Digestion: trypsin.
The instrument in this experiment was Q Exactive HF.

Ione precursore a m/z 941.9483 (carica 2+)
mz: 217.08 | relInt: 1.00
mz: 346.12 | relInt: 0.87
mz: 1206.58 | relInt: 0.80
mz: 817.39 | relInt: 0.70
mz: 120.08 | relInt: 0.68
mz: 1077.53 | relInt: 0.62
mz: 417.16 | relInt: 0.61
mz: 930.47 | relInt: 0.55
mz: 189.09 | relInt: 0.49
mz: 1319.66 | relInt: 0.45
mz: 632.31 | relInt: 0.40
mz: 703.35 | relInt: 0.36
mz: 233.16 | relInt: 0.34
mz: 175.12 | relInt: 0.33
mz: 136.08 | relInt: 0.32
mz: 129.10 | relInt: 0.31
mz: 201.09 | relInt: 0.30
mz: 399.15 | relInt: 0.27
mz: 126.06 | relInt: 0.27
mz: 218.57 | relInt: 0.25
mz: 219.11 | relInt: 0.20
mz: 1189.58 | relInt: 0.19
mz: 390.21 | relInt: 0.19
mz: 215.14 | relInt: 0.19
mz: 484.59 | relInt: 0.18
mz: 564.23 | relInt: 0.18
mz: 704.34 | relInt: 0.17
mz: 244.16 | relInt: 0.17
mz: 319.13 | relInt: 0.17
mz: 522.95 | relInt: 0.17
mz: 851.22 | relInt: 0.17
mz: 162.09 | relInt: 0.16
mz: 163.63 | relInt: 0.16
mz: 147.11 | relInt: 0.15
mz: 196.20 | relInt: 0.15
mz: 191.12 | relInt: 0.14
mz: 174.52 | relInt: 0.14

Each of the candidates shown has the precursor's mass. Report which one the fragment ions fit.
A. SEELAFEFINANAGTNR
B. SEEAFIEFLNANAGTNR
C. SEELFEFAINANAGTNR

B: SEEAFIEFLNANAGTNR.

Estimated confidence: 99%
Marked peaks:
120.08 → imm. F
175.12 → y1
189.09 → a2
191.12 → internal AF-CO
201.09 → internal EA
217.08 → b2
219.11 → internal AF
346.12 → b3
390.21 → y3
399.15 → b4-H2O
417.16 → b4
564.23 → b5
632.31 → y6
703.35 → y7
817.39 → y8
930.47 → y9
1077.53 → y10
1189.58 → y11-NH3
1206.58 → y11
1319.66 → y12